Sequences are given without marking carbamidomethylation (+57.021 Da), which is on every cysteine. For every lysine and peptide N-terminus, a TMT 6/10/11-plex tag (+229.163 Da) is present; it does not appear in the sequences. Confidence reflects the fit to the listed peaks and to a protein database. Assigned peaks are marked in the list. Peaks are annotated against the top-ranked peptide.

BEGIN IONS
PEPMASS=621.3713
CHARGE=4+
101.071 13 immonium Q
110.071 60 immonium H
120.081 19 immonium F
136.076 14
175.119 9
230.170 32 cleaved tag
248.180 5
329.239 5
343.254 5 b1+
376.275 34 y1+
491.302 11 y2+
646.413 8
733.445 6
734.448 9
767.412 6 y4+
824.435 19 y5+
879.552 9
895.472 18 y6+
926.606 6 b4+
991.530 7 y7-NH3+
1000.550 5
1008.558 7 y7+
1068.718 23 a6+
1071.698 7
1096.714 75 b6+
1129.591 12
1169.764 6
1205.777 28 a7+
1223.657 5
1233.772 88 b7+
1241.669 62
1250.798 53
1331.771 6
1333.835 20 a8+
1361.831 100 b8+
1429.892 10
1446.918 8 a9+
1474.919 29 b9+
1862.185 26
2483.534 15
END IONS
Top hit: LKPEGLHQLLAGFEDK [0.99]
PTMs: only the fixed ones
Formula: C106[13C]12H191N24[15N]3O30
Theoretical neutral mass: 2481.4564 Da
Error: -0.1 ppm
Explained intensity: 69%
Cleavages seen: 11 of 15
Source protein: Inosine triphosphate pyrophosphatase (ITPA, Q9BY32)
Taxon: Homo sapiens
Observed mass: 2481.456 Da
Order taken from the database: K2-E4, G5-L6, F13-E14

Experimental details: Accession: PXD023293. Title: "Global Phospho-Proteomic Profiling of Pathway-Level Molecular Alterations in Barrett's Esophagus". The analysed material came from Homo sapiens. The sample: material: esophageal biopsy; multiplexed: Barrett's esophagus, paired adjacent normal and non-Barrett's control biopsies. Digest: trypsin. The instrument in this experiment was Q Exactive HF-X. Processing: isotope clusters collapsed and converted to charge 1; other peaks left as measured.